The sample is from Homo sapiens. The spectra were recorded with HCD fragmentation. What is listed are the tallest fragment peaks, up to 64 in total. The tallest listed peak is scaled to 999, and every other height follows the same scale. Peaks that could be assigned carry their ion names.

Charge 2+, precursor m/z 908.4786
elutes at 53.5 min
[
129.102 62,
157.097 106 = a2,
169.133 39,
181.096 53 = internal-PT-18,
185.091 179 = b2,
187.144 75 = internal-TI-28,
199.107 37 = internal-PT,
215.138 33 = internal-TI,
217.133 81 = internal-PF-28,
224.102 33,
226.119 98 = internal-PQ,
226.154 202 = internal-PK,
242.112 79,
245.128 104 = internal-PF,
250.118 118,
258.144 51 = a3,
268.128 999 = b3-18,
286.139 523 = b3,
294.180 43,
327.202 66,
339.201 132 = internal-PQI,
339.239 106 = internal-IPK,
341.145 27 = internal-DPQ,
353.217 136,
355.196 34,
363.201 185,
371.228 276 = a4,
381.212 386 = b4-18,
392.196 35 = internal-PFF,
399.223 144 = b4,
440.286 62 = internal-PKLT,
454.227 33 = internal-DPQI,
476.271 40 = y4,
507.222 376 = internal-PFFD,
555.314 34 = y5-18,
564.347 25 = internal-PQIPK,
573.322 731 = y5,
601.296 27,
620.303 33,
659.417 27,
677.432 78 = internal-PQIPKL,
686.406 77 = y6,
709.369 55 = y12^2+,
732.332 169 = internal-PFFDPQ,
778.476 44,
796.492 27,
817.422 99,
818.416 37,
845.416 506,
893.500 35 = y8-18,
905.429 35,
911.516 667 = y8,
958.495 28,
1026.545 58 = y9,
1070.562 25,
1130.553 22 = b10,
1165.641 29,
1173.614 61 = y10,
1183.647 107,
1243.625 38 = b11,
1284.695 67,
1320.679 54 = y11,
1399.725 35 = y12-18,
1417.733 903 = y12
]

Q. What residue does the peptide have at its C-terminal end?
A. D, that is, aspartate.

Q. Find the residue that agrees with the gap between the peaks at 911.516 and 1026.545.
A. Delta = 115.029; match: aspartate (D) (residue mass 115.027).

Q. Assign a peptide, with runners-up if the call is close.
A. SPTIPFFDPQIPKLTD
Confidence: 99%

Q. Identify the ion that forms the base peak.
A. That's b3-18 at m/z 268.128, in other words the first 3 residues (SPT), charge 1+ after loss of water.

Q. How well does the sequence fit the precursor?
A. Taking 908.4800 as the calculated m/z, the error equals -1.5 ppm.